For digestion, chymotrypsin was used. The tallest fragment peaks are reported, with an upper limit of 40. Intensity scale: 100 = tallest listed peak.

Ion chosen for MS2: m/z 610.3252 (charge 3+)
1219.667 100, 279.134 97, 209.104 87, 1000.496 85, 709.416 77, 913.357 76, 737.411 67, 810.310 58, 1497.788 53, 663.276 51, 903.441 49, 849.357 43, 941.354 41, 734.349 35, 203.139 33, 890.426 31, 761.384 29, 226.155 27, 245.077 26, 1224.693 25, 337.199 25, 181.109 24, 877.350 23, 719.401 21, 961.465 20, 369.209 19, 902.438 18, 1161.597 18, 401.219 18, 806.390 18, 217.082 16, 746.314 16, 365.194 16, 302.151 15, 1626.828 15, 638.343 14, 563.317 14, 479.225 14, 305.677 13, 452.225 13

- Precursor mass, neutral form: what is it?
  Take the m/z, subtract 1.00728, multiply what remains by 3, and you get 1827.954 Da.

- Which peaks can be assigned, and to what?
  {"y2 +AL": 203.139, "b2 +HA": 209.104, "b3 +K": 337.199, "b6 +PGF": 638.343, "b7 +V": 737.411, "b7^2": 369.209, "b10^2 +PKY": 563.317, "b11 +V": 1224.693, "b14 +SAD": 1497.788, "b15 +E": 1626.828, "b7-H2O": 719.401, "a2": 181.109, "a7": 709.416, "PGF internal": 302.151, "PGFV internal": 401.219}

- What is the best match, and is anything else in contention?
  HAKPGFVPKYVSADEAL
ID confidence: 0.99
Alternative assignments: n/a

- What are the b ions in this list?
  b2, b3, b6, b7, b10, b11, b14 and b15.

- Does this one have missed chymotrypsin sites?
  Missed cleavage count: 2; located after F6 and Y10.

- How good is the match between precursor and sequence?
  The computed m/z is 610.3246; the error is therefore +1.0 ppm.